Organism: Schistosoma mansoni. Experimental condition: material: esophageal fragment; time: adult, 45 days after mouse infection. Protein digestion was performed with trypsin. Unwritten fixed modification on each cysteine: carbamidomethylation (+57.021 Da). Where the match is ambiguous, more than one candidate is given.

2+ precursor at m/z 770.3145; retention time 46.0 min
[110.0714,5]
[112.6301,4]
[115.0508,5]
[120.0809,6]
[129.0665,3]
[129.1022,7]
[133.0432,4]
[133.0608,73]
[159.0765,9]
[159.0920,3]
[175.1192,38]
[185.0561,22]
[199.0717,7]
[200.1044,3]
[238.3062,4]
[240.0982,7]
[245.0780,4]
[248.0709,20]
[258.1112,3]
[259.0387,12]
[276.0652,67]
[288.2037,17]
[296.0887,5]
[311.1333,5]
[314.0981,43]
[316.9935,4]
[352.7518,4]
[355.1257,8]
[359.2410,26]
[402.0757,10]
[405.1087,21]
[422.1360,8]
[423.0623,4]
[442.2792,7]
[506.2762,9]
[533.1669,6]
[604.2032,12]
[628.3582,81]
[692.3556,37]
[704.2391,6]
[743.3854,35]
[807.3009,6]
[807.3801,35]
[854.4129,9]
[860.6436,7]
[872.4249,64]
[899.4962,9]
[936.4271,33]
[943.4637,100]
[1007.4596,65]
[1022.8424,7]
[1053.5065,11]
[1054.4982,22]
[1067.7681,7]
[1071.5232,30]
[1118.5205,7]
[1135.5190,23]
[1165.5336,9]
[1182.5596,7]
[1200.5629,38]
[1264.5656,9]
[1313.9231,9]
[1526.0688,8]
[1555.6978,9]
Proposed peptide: DCEQAEDWM[Oxidation]AIR
Confidence: 99%
Matched intensity: 66%
Bond coverage: 10 of 11
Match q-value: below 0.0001
Organism: Schistosoma mansoni
Stretches of unproven order: D1-C2
Assignments:
[110.0714,5] = ?
[112.6301,4] = ?
[115.0508,5] = ?
[120.0809,6] = ?
[129.0665,3] = ?
[129.1022,7] = ?
[133.0432,4] = imm. C(cam)
[133.0608,73] = ?
[159.0765,9] = ?
[159.0920,3] = imm. W
[175.1192,38] = y1
[185.0561,22] = ?
[199.0717,7] = ?
[200.1044,3] = ?
[238.3062,4] = ?
[240.0982,7] = ?
[245.0780,4] = ?
[248.0709,20] = a2
[258.1112,3] = ?
[259.0387,12] = ?
[276.0652,67] = b2
[288.2037,17] = y2
[296.0887,5] = ?
[311.1333,5] = ?
[314.0981,43] = ?
[316.9935,4] = ?
[352.7518,4] = ?
[355.1257,8] = ?
[359.2410,26] = y3
[402.0757,10] = ?
[405.1087,21] = b3
[422.1360,8] = ?
[423.0623,4] = ?
[442.2792,7] = y4-CH4SO
[506.2762,9] = y4
[533.1669,6] = b4
[604.2032,12] = b5
[628.3582,81] = y5-CH4SO
[692.3556,37] = y5
[704.2391,6] = ?
[743.3854,35] = y6-CH4SO
[807.3009,6] = ?
[807.3801,35] = y6
[854.4129,9] = ?
[860.6436,7] = ?
[872.4249,64] = y7-CH4SO
[899.4962,9] = ?
[936.4271,33] = y7
[943.4637,100] = y8-CH4SO
[1007.4596,65] = y8
[1022.8424,7] = ?
[1053.5065,11] = ?
[1054.4982,22] = ?
[1067.7681,7] = ?
[1071.5232,30] = y9-CH4SO
[1118.5205,7] = ?
[1135.5190,23] = y9
[1165.5336,9] = ?
[1182.5596,7] = ?
[1200.5629,38] = y10-CH4SO
[1264.5656,9] = y10
[1313.9231,9] = ?
[1526.0688,8] = ?
[1555.6978,9] = ?